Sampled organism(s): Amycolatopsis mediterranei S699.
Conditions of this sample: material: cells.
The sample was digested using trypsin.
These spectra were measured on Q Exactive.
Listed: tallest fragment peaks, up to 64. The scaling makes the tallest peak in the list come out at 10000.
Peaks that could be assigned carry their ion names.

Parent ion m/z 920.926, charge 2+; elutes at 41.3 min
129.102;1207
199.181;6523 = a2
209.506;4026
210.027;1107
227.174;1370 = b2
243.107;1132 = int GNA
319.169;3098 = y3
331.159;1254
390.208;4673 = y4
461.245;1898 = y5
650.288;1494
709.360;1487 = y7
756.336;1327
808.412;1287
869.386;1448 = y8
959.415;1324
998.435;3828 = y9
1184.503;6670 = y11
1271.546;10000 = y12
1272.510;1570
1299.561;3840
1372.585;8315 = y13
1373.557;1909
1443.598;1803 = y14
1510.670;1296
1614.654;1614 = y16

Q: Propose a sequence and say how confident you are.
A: IIGNATSGEEC(cam)TFAASGR (very high)

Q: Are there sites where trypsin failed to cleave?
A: It has none.

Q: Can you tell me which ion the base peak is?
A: What appears at m/z 1271.546 is y12, namely the last 12 residues (SGEECTFAASGR), charge 1+.

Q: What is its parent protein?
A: DNA topoisomerase 1 (topA, A0A9R0P769), residues 441 to 458.